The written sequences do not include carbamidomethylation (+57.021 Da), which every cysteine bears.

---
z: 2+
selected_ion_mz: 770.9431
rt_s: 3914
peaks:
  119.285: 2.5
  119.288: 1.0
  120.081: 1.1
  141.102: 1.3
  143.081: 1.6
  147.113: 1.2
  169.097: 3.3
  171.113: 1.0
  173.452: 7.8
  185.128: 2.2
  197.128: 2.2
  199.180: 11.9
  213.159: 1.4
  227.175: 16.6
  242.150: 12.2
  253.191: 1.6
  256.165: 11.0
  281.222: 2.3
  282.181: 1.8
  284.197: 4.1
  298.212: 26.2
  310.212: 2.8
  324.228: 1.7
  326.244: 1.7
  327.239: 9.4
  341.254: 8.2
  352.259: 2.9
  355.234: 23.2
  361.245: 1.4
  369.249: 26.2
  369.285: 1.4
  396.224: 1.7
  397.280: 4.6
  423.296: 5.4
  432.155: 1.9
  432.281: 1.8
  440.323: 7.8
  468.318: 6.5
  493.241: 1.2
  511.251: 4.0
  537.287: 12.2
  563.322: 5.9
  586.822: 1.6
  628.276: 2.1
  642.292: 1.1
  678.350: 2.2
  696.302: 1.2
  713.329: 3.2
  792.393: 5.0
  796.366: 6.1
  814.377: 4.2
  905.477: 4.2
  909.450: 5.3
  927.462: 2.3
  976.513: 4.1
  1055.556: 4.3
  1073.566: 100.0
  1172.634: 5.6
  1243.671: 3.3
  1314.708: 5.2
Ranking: {"LLAAVPAINDMATIK": 0.99}
PTMs: none
Elemental formula: C69H121N17O20S
Monoisotopic mass: 1539.8695 Da
Intensity explained: 81%
Bonds covered: 12 of 14
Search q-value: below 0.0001
Observed mass: 1539.872 Da
Matched peaks: y1 = 147.113, y3 = 361.245, y4 = 432.281, y5 = 563.322, y6 = 678.350, y7 = 792.393, y8 = 905.477, y9 = 976.513, y10 = 1073.566, y10^2 = 537.287, y11 = 1172.634, y11^2 = 586.822, y12 = 1243.671, y13 = 1314.708, b2 = 227.175, b3 = 298.212, b4 = 369.249, b5 = 468.318, y10-H2O = 1055.556, a2 = 199.180, a4 = 341.254, a5 = 440.323, internal PA-CO = 141.102, internal AA = 143.081, internal PA = 169.097, internal AV = 171.113, internal LA = 185.128, internal VP = 197.128, internal AAV = 242.150, internal LAA = 256.165, internal PAI = 282.181, internal LAAV = 355.234, internal PAIN = 396.224, internal NDMA = 432.155, internal PAIND = 511.251, internal PAINDM = 642.292

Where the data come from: Organisms in this study: Sulfurospirillum multivorans and Sulfurospirillum cavolei NBRC 109482. Recorded for this sample: material: cells; extract: crude extract, short SDS gel cleanup. The protease used was trypsin. The mass spectrometer used was Orbitrap Fusion, with HCD as the fragmentation method.